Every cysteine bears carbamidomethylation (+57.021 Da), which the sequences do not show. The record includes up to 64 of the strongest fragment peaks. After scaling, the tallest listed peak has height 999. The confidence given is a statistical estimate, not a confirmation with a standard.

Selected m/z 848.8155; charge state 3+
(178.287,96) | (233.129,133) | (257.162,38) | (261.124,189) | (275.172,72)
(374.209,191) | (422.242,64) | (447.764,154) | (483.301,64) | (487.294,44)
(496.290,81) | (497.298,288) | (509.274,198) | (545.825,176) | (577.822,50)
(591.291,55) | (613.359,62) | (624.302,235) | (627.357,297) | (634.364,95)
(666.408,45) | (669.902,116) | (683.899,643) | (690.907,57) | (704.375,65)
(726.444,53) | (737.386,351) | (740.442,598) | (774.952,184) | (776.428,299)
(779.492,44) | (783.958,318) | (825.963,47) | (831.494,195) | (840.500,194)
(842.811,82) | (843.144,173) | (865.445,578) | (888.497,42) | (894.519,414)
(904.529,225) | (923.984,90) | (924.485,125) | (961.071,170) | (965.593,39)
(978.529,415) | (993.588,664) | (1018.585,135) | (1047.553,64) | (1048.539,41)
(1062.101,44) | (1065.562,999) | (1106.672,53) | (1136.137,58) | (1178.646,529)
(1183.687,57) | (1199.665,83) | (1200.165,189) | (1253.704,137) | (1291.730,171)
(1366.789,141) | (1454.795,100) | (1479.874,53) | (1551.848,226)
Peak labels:
1065.562 → y(9)
993.588 → b(9)
683.899 → b(12)++
740.442 → b(13)++
865.445 → y(7)
1178.646 → y(10)
978.529 → y(8)
894.519 → b(8)
737.386 → y(6)
783.958 → b(14)++
776.428 → y(13)++
627.357 → b(11)++
497.298 → b(9)++
624.302 → y(5)
1551.848 → y(13)
904.529 → b(16)++
509.274 → y(4)
831.494 → b(15)-H2O++
840.500 → b(15)++
374.209 → internal PYL
1200.165 → b(21)++ isotope
261.124 → internal PY
774.952 → b(14)-H2O++
545.825 → b(10)++
843.144 → parent-NH3+++
1291.730 → y(11)
961.071 → b(17)++
447.764 → b(8)++
1366.789 → b(12)
1253.704 → b(11)
1018.585 → b(18)++
233.129 → internal PY-CO
1454.795 → y(12)
1199.665 → b(21)++
842.811 → parent-H2O+++
275.172 → y(2)
422.242 → y(3)
1047.553 → y(9)-H2O
1479.874 → b(13)
825.963 → y(14)++
666.408 → b(6)
1062.101 → b(19)++
779.492 → b(7)
487.294 → internal PYLL
1048.539 → y(9)-NH3
965.593 → a(9)
257.162 → y(2)-H2O
Putative peptide: GKRPQVLDVPYLLSIQLDSFQK
Confidence: 0.99
Chemical formula: C117H190N30O33 | Calculated monoisotopic mass: 2543.4112 Da | Precursor error: +5.3 ppm | Explained intensity: 90% | Source protein: DNA-directed RNA polymerase subunit beta (rpoB, P0A8V4) | Protein positions: 16-37 | Taxon: Escherichia coli | Neutral mass: 2543.425 Da | Cleavage: one end was not made by the enzyme

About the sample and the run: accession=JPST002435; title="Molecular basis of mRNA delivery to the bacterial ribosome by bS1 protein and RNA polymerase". Biological source: Escherichia coli. The sample: fraction: peptide SEC fraction 7. Digestion: trypsin. Instrument used: Orbitrap Fusion Lumos. Fragmentation used: HCD.